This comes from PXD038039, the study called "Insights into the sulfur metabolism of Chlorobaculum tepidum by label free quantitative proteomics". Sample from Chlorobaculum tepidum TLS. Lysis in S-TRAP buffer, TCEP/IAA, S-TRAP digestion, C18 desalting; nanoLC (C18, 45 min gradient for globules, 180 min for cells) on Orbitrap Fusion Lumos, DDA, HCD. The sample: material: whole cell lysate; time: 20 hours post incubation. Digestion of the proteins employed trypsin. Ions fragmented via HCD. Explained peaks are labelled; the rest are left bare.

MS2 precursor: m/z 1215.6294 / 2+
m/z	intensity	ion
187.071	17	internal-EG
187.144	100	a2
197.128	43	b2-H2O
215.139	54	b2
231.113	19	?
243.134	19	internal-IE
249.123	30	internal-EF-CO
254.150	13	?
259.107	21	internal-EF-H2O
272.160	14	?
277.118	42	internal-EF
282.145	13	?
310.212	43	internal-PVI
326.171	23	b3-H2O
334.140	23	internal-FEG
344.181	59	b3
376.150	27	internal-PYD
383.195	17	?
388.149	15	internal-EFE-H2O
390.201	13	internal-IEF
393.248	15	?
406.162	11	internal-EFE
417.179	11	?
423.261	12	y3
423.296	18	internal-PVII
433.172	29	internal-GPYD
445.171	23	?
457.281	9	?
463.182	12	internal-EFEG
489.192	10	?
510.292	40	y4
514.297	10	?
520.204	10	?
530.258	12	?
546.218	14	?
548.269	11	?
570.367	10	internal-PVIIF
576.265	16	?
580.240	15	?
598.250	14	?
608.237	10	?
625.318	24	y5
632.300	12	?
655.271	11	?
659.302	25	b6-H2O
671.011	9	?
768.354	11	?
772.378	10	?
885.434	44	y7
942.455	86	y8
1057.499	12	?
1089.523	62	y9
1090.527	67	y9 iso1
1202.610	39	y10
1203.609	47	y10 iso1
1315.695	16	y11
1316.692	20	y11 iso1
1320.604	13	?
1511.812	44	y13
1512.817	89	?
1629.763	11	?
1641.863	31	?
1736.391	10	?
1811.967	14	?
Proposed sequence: TIEFEGIEPVIIFGPYDSYLK (very strong)
Mods: none | Chemical formula: C117H172N22O34 | Calculated mass: 2429.2406 Da | Precursor error: +1.5 ppm | Cleavages seen: 11 of 20 | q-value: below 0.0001 | Residues whose order the peaks leave open: T1-I2, F4-E8, P9-V10, P15-Y16, Y19-K21